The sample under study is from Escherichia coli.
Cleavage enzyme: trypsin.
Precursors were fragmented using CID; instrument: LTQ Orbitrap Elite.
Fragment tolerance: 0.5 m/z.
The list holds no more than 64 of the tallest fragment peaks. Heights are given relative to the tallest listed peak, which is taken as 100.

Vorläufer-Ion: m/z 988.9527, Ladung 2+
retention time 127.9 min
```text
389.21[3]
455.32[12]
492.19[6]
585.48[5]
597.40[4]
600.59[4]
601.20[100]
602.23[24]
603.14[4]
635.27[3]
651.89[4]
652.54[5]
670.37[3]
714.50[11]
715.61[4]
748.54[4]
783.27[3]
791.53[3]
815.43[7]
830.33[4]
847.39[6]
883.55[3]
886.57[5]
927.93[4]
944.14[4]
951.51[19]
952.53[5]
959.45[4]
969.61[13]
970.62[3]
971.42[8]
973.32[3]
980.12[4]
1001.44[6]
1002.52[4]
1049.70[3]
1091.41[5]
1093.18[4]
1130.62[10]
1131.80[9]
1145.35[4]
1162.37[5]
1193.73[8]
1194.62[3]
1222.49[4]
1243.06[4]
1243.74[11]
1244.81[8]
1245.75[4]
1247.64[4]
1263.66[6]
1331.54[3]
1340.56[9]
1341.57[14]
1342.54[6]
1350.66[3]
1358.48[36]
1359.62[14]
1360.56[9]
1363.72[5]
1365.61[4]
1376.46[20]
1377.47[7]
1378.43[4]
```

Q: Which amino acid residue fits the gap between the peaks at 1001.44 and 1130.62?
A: Delta = 129.18; match: glutamate (E) (residue mass 129.04).

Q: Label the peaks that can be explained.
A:
389.21,y3
601.20,y5
714.50,y6
815.43,y7
886.57,y8
1001.44,y9
1130.62,y10
1243.74,y11
847.39,b8
1091.41,b10
1162.37,b11
1263.66,b12
1376.46,b13
830.33,b8-NH3
959.45,b9-NH3
1358.48,b13-H2O
602.23,y5 13C
1002.52,y9 13C
1244.81,y11 13C
1377.47,b13 13C

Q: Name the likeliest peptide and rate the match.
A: NGGDM[Oxidation]GWLEDATIPDELK (near certain)

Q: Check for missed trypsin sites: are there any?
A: No missed cleavages.

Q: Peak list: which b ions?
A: b8, b10, b11, b12 and b13.

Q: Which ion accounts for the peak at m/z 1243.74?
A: The peak at m/z 1243.74 belongs to y11, i.e. the last 11 residues (LEDATIPDELK), charge 1+.

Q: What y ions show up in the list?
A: y3, y5, y6, y7, y8, y9, y10 and y11.